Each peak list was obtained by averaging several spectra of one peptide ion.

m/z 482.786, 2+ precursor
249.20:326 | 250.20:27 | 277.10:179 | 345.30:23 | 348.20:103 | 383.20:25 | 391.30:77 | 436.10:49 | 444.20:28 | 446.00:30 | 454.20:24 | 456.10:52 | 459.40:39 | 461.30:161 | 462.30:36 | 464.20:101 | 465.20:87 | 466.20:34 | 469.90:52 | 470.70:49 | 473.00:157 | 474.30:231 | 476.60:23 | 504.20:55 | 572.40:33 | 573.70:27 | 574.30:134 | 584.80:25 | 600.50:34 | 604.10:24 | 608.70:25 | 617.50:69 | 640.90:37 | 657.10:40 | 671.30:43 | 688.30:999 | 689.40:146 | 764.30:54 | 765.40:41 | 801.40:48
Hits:
* YIALLCLR (0.99)
Modified residues: none
Chemical formula: C45H77N11O10S
Source protein: AP-3 complex subunit delta (apl5, Q9UTL8)
Taxon: Schizosaccharomyces pombe
Ion assignments: a2 = 249.20; b2 = 277.10; b3 = 348.20; y3 = 391.30; b4 = 461.30; b4+i = 462.30; y4 = 504.20; b5 = 574.30; y6-NH3 = 671.30; y6 = 688.30; y6+i = 689.40; y7 = 801.40

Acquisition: The sample was sourced from Schizosaccharomyces pombe. The spectra were recorded with CID fragmentation. Fragments were measured at unit resolution, so match them within 0.5 m/z.